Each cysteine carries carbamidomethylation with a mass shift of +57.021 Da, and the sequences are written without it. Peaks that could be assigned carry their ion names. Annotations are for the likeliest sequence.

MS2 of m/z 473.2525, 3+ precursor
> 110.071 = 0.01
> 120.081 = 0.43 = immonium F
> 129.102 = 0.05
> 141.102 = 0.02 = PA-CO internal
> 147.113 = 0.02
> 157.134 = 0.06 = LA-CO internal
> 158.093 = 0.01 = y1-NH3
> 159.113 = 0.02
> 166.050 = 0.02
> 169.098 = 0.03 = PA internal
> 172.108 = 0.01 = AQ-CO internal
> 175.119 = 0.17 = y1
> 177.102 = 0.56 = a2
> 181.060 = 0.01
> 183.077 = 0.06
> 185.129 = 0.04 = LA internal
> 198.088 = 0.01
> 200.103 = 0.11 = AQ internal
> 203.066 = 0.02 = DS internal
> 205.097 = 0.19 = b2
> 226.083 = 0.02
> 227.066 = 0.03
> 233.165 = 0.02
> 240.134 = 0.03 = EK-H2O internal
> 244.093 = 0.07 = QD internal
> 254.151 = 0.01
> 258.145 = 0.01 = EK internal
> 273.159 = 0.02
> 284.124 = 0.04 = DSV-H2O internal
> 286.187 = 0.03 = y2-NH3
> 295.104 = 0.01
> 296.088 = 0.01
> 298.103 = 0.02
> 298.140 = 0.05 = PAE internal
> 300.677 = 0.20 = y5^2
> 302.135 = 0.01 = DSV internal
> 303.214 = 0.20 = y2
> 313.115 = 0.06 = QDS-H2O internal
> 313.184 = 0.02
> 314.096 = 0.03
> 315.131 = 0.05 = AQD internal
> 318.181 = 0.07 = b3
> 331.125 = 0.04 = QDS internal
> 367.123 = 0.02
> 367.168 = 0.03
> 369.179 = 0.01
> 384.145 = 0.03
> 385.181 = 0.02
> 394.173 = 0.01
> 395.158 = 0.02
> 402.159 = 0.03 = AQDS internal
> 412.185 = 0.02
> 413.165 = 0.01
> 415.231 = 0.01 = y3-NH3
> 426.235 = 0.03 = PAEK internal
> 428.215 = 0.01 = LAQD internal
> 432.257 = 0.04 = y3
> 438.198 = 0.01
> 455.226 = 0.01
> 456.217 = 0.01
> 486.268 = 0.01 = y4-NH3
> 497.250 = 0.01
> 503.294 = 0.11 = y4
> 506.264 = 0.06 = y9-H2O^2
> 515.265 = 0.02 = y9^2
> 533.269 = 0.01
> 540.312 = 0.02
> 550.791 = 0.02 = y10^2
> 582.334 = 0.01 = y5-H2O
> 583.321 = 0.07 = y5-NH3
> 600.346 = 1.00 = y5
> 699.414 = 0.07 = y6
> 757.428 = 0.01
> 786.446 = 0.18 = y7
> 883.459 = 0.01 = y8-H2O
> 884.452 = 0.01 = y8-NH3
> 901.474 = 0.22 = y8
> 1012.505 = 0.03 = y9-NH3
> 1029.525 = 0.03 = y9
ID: GFLAQDSVPAEKR 99%
Formula: C62H100N18O20
Calculated monoisotopic mass: 1416.7361 Da
Mass error: -0.3 ppm
Explained intensity: 87%

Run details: Sample details: run type: standard. Fragmented using HCD. Sample: chemically synthesised peptides.